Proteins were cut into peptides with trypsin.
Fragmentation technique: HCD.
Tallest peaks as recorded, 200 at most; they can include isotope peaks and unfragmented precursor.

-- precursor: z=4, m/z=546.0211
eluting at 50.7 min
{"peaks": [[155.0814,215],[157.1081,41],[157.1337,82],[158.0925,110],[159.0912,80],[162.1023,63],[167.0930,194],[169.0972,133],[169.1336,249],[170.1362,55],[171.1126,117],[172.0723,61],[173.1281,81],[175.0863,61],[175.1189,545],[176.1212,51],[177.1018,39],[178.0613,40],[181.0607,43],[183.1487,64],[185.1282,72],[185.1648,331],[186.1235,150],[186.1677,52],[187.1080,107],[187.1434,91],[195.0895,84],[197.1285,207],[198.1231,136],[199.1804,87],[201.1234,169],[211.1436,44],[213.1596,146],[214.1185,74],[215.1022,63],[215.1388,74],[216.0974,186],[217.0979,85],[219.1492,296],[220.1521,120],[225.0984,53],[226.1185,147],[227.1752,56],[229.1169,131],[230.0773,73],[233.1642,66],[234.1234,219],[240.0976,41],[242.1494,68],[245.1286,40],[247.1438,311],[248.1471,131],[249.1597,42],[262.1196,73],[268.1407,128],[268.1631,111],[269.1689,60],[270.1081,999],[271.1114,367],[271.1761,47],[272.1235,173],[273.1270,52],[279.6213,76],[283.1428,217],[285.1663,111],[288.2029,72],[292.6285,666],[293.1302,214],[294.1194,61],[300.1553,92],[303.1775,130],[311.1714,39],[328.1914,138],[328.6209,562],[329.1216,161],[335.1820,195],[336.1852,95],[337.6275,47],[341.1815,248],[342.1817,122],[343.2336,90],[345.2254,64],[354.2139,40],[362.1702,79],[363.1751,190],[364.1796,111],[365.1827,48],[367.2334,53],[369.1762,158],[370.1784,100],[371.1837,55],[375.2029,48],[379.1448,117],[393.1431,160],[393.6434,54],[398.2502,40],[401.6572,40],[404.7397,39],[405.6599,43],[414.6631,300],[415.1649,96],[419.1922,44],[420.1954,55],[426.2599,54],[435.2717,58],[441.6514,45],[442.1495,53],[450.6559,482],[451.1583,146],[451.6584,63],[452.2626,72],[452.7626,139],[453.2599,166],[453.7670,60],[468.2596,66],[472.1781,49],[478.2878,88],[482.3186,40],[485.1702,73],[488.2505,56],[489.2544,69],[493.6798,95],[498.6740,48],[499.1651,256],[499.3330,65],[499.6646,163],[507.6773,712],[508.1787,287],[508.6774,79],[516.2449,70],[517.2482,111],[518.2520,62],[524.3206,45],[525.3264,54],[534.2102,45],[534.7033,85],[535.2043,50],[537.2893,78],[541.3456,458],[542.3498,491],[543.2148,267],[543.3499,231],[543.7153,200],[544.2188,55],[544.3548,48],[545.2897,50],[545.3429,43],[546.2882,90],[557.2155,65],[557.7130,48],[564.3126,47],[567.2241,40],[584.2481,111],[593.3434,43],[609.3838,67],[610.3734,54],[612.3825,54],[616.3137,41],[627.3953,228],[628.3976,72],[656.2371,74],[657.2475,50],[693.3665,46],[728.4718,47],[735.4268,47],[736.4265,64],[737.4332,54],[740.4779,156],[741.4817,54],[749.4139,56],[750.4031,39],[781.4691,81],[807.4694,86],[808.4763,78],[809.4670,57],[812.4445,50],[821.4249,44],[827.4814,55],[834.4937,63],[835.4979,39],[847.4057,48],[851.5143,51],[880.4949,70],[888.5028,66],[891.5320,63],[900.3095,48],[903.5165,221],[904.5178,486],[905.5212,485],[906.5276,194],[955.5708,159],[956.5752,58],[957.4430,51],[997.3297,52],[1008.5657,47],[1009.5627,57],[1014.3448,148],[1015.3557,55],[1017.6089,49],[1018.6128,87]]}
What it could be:
1. NFLAGDEDNVISQIQRPVK with a calcium ion in place of two protons (+37.947 Da); the site is not settled [0.40]
Observed mass: 2180.055 Da
Peak labels: 234.12 a2; 262.12 b2; 343.23 y3; 375.20 b3; 426.26 y7-17(2+); 478.29 y8(2+); 499.33 y4; 610.37 y5-17; 627.40 y5; 628.40 y5 M+1; 656.24 b6; 740.48 y6; 741.48 y6 M+1; 851.51 y7-17; 900.31 b8; 955.57 y8; 956.58 y8 M+1; 997.33 b9-17; 1014.34 b9; 1015.36 b9 M+1